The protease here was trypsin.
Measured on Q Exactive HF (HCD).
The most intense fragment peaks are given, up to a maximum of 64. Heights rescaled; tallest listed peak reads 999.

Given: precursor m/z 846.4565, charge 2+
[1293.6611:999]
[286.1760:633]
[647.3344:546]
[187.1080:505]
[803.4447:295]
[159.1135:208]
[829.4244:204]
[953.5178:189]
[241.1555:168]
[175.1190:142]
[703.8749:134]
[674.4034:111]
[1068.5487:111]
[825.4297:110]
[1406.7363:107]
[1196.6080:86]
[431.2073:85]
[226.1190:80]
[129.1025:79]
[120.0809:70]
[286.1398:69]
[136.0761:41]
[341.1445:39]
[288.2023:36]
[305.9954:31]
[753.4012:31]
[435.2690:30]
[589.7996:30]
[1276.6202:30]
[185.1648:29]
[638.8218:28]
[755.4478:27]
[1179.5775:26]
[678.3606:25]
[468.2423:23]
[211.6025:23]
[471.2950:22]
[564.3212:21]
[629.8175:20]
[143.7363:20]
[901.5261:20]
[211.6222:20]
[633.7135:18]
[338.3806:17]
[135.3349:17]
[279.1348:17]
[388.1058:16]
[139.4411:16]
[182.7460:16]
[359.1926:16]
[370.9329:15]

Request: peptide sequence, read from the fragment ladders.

The uncharged mass of the precursor at m/z 846.4565 (2+) is 1690.898 Da.

y ladder, read from the C-terminal end, beginning with water plus a proton (19.018):
y1 175.1190: +156.1012 = R
y2 288.2023: +113.0833 = L/I
y3 435.2690: +147.0667 = F
y4 564.3212: +129.0522 = E
y5 678.3606: +114.0394 = N
y6 825.4297: +147.0691 = F
y7 953.5178: +128.0881 = K
y8 1068.5487: +115.0309 = D
y9 1196.6080: +128.0593 = Q
y10 1293.6611: +97.0531 = P
y11 1406.7363: +113.0752 = L/I
Gap from the last y ion to MH+: 285.17 = a gap (residues unknown)

b series, N-terminal end first, starting from the mass of a proton (1.007):
b2 187.1080: +186.1007 = possibly S + V
b3 286.1760: +99.0680 = V

Result: [186.1007]VLPQDKFNEFLR, incomplete where a mass is shown. I and L are not distinguished.

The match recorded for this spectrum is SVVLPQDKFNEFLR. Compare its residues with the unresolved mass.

Gap 186.1007 -> SV (186.100)
The peptide's calculated mass is 1690.904 Da.

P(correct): 0.99
Peaks accounted for: {"175.1190": "y1", "288.2023": "y2", "435.2690": "y3", "564.3212": "y4", "678.3606": "y5", "825.4297": "y6", "953.5178": "y7", "1068.5487": "y8", "1196.6080": "y9", "1293.6611": "y10", "647.3344": "y10++", "1406.7363": "y11", "703.8749": "y11++", "753.4012": "y12++", "187.1080": "b2", "286.1760": "b3", "1179.5775": "y9-NH3", "589.7996": "y9-H2O++", "1276.6202": "y10-NH3", "638.8218": "y10-NH3++", "159.1135": "a2", "226.1190": "internal PQ", "341.1445": "internal PQD", "120.0809": "immonium F"}